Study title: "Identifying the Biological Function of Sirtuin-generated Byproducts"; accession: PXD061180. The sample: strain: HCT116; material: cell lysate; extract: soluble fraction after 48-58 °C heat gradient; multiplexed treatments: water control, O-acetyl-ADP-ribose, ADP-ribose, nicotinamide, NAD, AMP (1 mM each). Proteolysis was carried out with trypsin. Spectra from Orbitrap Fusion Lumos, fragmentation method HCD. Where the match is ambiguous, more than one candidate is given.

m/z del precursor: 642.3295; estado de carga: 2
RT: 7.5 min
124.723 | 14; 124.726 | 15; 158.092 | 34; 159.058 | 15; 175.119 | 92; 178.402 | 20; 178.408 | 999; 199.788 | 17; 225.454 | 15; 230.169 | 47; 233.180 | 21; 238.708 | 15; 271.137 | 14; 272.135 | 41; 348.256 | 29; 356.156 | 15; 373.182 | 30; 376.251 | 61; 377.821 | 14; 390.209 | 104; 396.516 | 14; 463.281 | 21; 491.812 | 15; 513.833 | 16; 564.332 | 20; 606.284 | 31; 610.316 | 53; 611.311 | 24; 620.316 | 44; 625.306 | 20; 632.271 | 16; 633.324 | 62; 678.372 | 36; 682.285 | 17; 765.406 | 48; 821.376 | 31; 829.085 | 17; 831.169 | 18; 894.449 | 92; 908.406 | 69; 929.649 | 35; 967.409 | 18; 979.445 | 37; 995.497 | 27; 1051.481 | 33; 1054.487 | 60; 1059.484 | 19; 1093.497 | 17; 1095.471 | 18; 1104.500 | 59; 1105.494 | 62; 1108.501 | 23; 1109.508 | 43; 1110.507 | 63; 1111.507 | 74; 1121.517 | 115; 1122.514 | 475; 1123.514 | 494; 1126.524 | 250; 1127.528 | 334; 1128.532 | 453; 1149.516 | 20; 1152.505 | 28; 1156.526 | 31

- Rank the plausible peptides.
  [+304.2071]-ASTNSETNR, very high

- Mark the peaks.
  y(1)-NH3 (158.09) | y(1) (175.12) | y(2)-NH3 (272.14) | a(1) (348.26) | y(3)-NH3 (373.18) | b(1) (376.25) | y(3) (390.21) | b(2) (463.28) | b(3) (564.33) | y(5) (606.28) | p-H2O(2+) (633.32) | b(4) (678.37) | b(5) (765.41) | y(7) (821.38) | b(6) (894.45) | y(8) (908.41) | b(7) (995.50)

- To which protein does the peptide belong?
  Myelin basic protein (MBP, P02686), residues 15 to 23.

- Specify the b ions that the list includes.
  b1, b2, b3, b4, b5, b6 and b7.

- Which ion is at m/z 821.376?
  At m/z 821.376: y(7), corresponding to the last 7 residues (TNSETNR), charge 1+.

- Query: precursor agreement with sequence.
  That is an error of +0.5 ppm, since the calculated m/z is 642.3292.